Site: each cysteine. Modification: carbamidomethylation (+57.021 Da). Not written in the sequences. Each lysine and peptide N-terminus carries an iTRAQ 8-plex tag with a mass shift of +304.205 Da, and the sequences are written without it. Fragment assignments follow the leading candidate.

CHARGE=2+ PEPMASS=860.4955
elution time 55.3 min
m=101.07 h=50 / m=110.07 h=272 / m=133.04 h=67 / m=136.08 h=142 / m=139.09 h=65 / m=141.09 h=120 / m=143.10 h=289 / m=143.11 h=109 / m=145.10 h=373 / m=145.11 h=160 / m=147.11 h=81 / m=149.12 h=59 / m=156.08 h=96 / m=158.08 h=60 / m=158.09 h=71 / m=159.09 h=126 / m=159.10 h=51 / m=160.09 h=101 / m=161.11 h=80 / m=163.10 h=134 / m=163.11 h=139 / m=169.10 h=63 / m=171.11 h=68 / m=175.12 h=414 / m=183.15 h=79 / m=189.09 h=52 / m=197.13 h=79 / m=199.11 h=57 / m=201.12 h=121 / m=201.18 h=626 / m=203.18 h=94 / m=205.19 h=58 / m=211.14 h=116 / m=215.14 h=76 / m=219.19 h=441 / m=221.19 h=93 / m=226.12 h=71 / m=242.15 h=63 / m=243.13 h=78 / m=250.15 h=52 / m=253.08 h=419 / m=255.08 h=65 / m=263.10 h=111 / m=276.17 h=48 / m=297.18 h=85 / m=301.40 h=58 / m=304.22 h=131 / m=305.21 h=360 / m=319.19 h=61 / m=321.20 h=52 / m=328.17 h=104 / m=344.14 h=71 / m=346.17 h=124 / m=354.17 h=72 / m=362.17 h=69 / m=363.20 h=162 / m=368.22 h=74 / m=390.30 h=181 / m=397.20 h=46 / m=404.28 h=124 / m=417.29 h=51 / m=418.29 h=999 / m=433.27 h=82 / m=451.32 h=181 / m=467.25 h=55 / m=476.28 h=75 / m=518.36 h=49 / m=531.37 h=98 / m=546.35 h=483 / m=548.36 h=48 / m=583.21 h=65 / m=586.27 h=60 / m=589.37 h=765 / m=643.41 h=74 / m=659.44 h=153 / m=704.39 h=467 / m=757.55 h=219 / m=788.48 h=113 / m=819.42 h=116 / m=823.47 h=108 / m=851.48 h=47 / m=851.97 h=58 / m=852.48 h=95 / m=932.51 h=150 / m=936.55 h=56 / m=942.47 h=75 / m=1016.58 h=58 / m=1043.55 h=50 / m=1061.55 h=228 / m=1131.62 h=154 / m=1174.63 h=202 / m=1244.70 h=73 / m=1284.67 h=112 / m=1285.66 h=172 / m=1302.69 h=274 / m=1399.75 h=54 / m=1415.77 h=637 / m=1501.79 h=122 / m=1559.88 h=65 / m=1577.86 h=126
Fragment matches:
101.07 → immonium Q
158.09 → y1-NH3+
175.12 → y1+
276.17 → y2+
344.14 → internal-LDD
346.17 → y3-NH3+
363.20 → y3+
390.30 → a1+
418.29 → b1+
476.28 → y4+
518.36 → a2+
546.35 → b2+
589.37 → y5+
659.44 → b3+
704.39 → y6+
788.48 → b4+
819.42 → y7+
851.48 → precursor-H2O++
851.97 → precursor-NH3++
852.48 → precursor-NH3++ M+1
932.51 → y8+
1016.58 → b6+
1043.55 → y9-H2O+
1061.55 → y9+
1131.62 → b7+
1174.63 → y10+
1244.70 → b8+
1284.67 → y11-H2O+
1285.66 → y11-NH3+
1302.69 → y11+
Proposed peptide: LQIELDDLISTR (almost certain)
Elemental formula: C68[13C]7H130N19[15N]O25
Precursor error: +2.5 ppm
Cleavages seen: 11 of 11
Organism: Penaeus vannamei
Measured neutral mass: 1718.976 Da
Order not shown by the fragments: none

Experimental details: The sample derives from Penaeus vannamei. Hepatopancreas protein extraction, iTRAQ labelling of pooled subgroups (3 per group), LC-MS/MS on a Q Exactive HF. Sample conditions: material: hepatopancreas; treatment: white spot syndrome virus infection; time: 12 h post infection. Enzyme: trypsin. The instrument used was Q Exactive HF.